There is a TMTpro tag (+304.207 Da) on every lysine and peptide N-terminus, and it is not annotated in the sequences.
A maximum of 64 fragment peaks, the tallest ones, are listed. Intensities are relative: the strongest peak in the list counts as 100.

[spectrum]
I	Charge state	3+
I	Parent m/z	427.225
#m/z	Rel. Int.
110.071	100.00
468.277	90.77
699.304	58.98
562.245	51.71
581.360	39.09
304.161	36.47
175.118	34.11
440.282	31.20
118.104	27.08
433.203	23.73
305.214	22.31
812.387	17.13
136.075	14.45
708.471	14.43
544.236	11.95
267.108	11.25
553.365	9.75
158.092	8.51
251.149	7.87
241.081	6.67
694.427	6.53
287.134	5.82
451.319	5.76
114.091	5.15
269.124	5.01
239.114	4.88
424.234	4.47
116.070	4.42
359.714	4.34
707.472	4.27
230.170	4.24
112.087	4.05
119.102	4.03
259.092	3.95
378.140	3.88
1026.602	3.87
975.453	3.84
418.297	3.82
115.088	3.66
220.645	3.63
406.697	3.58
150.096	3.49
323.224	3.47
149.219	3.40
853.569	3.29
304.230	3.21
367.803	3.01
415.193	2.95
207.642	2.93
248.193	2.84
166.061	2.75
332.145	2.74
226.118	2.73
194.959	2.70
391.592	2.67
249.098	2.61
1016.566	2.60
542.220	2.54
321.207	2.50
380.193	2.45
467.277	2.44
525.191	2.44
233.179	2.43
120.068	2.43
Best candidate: YLHEEER
Chance of being right: 99%
Mods: only the fixed ones | Chemical formula: C50[13C]7H87N13[15N]2O18 | Calculated monoisotopic mass: 1278.6529 Da | Intensity explained: 80%
Fragment ions:
110.071	H immonium
112.087	R-NH3 immonium
136.075	Y immonium
158.092	y1-NH3
175.118	y1
239.114	internal HE-CO
241.081	internal EE-H2O
249.098	internal HE-H2O
251.149	internal LH
259.092	internal EE
267.108	internal HE
287.134	y2-NH3
304.161	y2
305.214	intact tag
359.714	b3^2+
380.193	internal LHE
406.697	y6^2+
415.193	y3-H2O
424.234	b4^2+
433.203	y3
440.282	a1
468.277	b1
525.191	internal HEEE
544.236	y4-H2O
553.365	a2
562.245	y4
581.360	b2
699.304	y5
812.387	y6

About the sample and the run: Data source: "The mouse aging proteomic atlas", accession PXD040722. In terms of species, the sample is from Mus musculus. Sample conditions: strain: C57BL/6J; genotype: wild type; mixed in run: ages 6, 15, 24 and 30 months. The proteins underwent trypsin digestion. Run on Orbitrap Fusion Lumos.